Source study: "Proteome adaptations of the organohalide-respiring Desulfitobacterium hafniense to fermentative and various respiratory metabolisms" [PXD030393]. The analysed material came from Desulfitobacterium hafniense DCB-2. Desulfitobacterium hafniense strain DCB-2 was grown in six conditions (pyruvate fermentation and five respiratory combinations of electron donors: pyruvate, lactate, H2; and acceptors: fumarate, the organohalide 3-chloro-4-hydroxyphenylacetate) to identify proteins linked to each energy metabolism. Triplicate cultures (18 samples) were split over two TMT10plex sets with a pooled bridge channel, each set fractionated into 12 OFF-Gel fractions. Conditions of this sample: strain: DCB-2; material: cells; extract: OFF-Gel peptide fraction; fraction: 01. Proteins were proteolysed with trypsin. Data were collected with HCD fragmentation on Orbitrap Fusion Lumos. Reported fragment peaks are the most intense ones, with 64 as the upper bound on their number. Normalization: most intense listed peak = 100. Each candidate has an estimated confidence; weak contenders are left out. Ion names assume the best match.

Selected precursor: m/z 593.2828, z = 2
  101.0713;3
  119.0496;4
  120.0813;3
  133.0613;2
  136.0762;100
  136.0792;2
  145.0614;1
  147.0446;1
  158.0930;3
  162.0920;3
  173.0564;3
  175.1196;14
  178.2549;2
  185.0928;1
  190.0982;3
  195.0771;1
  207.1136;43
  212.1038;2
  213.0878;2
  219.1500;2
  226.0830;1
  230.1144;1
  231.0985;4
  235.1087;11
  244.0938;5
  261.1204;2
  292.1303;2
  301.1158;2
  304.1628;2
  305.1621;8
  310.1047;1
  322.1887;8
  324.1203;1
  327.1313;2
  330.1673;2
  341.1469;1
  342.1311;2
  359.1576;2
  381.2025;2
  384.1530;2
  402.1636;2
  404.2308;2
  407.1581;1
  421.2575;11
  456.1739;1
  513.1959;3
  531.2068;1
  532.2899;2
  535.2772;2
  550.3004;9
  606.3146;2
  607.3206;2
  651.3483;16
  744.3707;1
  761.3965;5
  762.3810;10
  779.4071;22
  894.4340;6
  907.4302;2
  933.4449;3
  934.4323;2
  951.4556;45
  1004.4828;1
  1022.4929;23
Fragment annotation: 175.1196 = y1, 322.1887 = y2, 421.2575 = y3, 550.3004 = y4, 651.3483 = y5, 779.4071 = y6, 894.4340 = y7, 951.4556 = y8, 1022.4929 = y9, 235.1087 = b2, 292.1303 = b3, 407.1581 = b4, 158.0930 = y1-NH3, 305.1621 = y2-NH3, 404.2308 = y3-NH3, 532.2899 = y4-H2O, 761.3965 = y6-H2O, 762.3810 = y6-NH3, 381.2025 = y6-H2O^2, 933.4449 = y8-H2O, 934.4323 = y8-NH3, 1004.4828 = y9-H2O, 207.1136 = a2, 145.0614 = internal-GD-CO, 173.0564 = internal-GD, 212.1038 = internal-QT-H2O, 213.0878 = internal-TE-H2O, 230.1144 = internal-QT, 231.0985 = internal-TE, 244.0938 = internal-DQ, 301.1158 = internal-GDQ, 330.1673 = internal-TEV, 341.1469 = internal-QTE-H2O, 359.1576 = internal-QTE, 402.1636 = internal-GDQT, 101.0713 = immonium Q, 120.0813 = immonium F, 136.0762 = immonium Y
What it could be:
1. YAGDQTEVFR	0.99
Formula: C52H76N14O18 | Theoretical neutral mass: 1184.5462 Da | Explained intensity: 89% | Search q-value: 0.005 | Neutral mass: 1184.551 Da